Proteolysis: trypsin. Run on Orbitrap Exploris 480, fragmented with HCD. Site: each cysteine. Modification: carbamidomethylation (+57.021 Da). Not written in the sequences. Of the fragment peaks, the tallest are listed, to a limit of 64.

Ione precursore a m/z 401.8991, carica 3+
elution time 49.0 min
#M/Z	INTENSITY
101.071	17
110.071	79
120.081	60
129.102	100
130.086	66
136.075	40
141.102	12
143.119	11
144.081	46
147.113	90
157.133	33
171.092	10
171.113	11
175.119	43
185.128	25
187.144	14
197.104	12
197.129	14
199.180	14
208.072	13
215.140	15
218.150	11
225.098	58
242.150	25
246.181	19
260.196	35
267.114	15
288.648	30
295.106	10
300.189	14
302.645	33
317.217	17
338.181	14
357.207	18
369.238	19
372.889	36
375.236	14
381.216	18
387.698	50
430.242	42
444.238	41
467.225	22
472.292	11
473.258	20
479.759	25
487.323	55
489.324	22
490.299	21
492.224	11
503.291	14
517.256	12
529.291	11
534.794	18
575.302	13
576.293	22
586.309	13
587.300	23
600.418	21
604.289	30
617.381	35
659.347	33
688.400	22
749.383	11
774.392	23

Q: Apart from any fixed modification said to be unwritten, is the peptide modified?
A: The answer is no.

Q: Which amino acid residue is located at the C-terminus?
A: Lysine [K].

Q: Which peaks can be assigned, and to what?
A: {"147.113": "y1", "246.181": "y2", "317.217": "y3", "487.323": "y5", "369.238": "y7 2+", "490.299": "y9 2+", "372.889": "y10 3+", "225.098": "b2", "338.181": "b3", "467.225": "b4", "604.289": "b5", "302.645": "b5 2+", "774.392": "b7", "387.698": "b7 2+", "444.238": "b8 2+", "479.759": "b9 2+", "529.291": "b10 2+", "129.102": "y1-H2O", "130.086": "y1-NH3", "300.189": "y3-NH3", "197.104": "a2", "576.293": "a5", "143.119": "LG-CO internal", "157.133": "IA-CO internal", "171.113": "LG internal", "185.128": "IA internal", "242.150": "GIA internal", "110.071": "imm(H)"}

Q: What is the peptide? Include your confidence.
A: {"SHIEHLGIAVK": "99%"}